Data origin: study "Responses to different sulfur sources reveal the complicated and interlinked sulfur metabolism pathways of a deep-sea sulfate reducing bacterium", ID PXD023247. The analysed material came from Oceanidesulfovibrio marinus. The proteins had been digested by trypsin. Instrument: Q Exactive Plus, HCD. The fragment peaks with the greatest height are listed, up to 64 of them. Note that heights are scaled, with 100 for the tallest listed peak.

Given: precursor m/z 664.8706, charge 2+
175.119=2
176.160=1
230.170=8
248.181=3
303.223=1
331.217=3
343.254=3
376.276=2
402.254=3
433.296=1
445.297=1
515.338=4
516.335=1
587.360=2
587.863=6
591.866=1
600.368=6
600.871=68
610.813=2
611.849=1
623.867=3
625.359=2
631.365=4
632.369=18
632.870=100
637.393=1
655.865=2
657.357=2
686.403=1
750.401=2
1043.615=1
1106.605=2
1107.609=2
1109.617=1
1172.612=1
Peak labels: whole tag at 230.170 | a1 at 303.223 | b1 at 331.217 | y1 at 376.276 | b2 at 402.254 | y2 at 433.296 | b3 at 515.338 | y3-CH4SO at 516.335 | precursor-CH4SO^2 at 632.870 | precursor-H2O^2 at 655.865 | y5-CH4SO at 750.401
Candidates, best first:
#1 (tmt)-TALSM(ox)M(ox)GK(tmt) [highly likely]
Modifications: a TMT 6/10/11-plex tag on the N-terminus, oxidation on M5, oxidation on M6 and a TMT 6/10/11-plex tag on K8; Theoretical neutral mass: 1327.7245 Da; Precursor mass error: +1.6 ppm; Bond coverage: 5 of 7; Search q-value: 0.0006; Protein: 4-hydroxy-tetrahydrodipicolinate synthase (dapA, A0A6P1ZDE2); Position in protein: 255-262; Species: Oceanidesulfovibrio marinus; Neutral mass: 1327.727 Da; Stretches of unproven order: S4-M6